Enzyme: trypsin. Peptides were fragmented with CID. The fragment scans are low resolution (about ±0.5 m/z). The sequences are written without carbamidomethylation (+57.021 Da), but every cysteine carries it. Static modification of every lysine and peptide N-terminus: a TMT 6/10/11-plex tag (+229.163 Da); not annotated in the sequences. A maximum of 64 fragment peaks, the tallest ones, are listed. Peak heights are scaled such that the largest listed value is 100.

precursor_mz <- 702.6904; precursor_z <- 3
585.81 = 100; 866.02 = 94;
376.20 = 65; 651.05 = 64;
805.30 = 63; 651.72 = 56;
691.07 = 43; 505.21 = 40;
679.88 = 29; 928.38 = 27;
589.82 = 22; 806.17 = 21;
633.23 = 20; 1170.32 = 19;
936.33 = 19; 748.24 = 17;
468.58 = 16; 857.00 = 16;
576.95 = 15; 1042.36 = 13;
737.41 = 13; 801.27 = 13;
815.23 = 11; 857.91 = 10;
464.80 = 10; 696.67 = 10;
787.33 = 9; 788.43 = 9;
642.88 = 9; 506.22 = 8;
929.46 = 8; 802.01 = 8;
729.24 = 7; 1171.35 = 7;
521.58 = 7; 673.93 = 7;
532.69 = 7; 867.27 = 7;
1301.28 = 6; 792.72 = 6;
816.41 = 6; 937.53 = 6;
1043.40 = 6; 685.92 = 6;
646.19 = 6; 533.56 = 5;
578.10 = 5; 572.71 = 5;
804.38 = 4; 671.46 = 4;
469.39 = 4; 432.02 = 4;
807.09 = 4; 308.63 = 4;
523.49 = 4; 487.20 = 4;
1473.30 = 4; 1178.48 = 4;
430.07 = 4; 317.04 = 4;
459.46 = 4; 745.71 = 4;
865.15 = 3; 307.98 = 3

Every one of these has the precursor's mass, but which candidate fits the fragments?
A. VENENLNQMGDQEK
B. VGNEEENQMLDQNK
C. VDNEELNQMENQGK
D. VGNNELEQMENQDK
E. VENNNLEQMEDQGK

Candidate A: VENENLNQMGDQEK.

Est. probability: 99%
Ion assignments:
y3++ 317.04
y1 376.20
a2 430.07
b6++ 464.80
y6++ 468.58
y2-H2O 487.20
y2 505.21
y2 isotope 506.22
b7++ 521.58
y7++ 532.69
b8-H2O++ 576.95
b8++ 585.81
y8++ 589.82
y3 633.23
y9++ 646.19
b9++ 651.05
b10++ 679.88
precursor-H2O+++ 696.67
b11++ 737.41
y4 748.24
y5-H2O or a5 787.33
b12++ 801.27
y5 805.30
y5 isotope 806.17
b5 815.23
b5 isotope 816.41
b13-H2O++ 857.00
b13++ 866.02
b6 928.38
b6 isotope 929.46
y6 936.33
b7 1042.36
b7 isotope 1043.40
b8 1170.32
b8 isotope 1171.35
y8 1178.48